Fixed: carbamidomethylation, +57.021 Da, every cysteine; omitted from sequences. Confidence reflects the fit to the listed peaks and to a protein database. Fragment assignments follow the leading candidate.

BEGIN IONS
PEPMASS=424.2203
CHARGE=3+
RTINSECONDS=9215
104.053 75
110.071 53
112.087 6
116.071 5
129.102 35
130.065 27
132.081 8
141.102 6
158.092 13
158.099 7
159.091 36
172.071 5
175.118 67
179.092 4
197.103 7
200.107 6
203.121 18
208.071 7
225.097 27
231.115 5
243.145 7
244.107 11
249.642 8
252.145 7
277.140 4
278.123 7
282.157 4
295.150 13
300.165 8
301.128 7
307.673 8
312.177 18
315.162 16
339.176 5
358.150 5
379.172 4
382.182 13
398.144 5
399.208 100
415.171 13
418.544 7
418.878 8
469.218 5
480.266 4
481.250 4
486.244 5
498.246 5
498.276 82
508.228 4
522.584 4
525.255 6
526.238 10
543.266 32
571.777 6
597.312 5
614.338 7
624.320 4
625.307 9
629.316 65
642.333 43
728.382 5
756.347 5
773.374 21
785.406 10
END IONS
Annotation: 175.118 is y1 +R; 312.177 is y2 +H; 399.208 is y3 +S; 200.107 is y3^2; 498.276 is y4 +V; 249.642 is y4^2; 629.316 is y5 +M; 315.162 is y5^2; 728.382 is y6 +V; 785.406 is y7 +G; 571.777 is y10^2 +NGW; 243.145 is b2 +KN; 300.165 is b3 +G; 486.244 is b4 +W; 543.266 is b5 +G; 642.333 is b6 +V; 773.374 is b7 +M; 158.092 is y1-NH3; 295.150 is y2-NH3; 382.182 is y3-NH3; 480.266 is y4-H2O; 481.250 is y4-NH3; 282.157 is b3-H2O; 469.218 is b4-NH3; 525.255 is b5-H2O; 526.238 is b5-NH3; 624.320 is b6-H2O; 625.307 is b6-NH3; 756.347 is b7-NH3; 614.338 is a6; 418.544 is prec-NH3^3; 172.071 is internal NG; 197.103 is internal SH-CO; 203.121 is internal VM-CO; 225.097 is internal SH; 231.115 is internal VM; 244.107 is internal GW; 301.128 is internal GWG; 358.150 is internal NGW; 415.171 is internal NGWG; 104.053 is immonium M; 110.071 is immonium H; 112.087 is immonium R-NH3; 159.091 is immonium W; 418.878 is prec-NH3^3 M+1
Interpretation: KNGWGVMVSHR (high)
Calculated monoisotopic mass: 1269.6401 Da
Explained intensity: 85%
Bonds covered: 10 of 10
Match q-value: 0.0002
Measured neutral mass: 1269.639 Da
Order not shown by the fragments: none

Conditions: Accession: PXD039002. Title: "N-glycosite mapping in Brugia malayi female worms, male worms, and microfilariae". Taxon: Brugia malayi. The sample: material: whole worms; time: adult male; treatment: PNGase F deglycosylation in 18O water; extract: total tryptic peptides (no enrichment). Protease: trypsin. MS/MS acquired on Q Exactive.